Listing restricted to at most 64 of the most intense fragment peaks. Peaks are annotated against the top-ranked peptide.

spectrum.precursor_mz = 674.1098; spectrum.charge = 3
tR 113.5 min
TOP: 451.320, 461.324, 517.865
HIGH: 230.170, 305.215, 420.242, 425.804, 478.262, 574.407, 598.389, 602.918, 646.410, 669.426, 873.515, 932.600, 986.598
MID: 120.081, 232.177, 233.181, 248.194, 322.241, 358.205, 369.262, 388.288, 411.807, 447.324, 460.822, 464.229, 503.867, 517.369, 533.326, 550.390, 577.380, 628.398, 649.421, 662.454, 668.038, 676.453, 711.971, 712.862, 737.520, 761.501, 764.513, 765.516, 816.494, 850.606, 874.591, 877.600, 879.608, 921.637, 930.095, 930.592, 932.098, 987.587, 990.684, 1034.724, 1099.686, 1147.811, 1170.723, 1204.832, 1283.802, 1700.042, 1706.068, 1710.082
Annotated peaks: 451.320 (y1) | 461.324 (b3++) | 517.865 (b4++) | 873.515 (y5) | 598.389 (y2) | 602.918 (b6++) | 669.426 (y3) | 574.407 (b5++) | 305.215 (intact tag) | 986.598 (y6) | 425.804 (b2++) | 120.081 (imm(F)) | 369.262 (b1++) | 676.453 (b7++) | 711.971 (b8++) | 816.494 (y4) | 921.637 (b3) | 1170.723 (y8) | 737.520 (b1) | 1034.724 (b4) | 1099.686 (y7) | 850.606 (b2) | 1147.811 (b5) | 1283.802 (y9) | 1204.832 (b6)
Proposed sequence: [TMTpro]-K[TMTpro]IAILGFAFK[TMTpro]
Est. probability: 99%
Theoretical neutral mass: 2019.3066 Da
Error: +0.5 ppm
Bonds covered: 9 of 9
Species: Homo sapiens
Observed mass: 2019.308 Da
Order not shown by the fragments: none

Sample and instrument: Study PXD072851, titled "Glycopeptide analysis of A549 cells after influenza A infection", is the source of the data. Cells lysed in strong lysis buffer, trypsin digestion, TMT labelling, glycopeptide enrichment with phenylboronic acid beads (glyco proteome), off-line pre-fractionation, nano-LC-MS/MS on Orbitrap (Q Exactive Plus / Exploris 480). The sample: organism: Homo sapiens; influenza A virus; strain: A549; material: cells; fraction: F14. Peptides were generated by digestion with trypsin. The spectra were recorded with HCD fragmentation.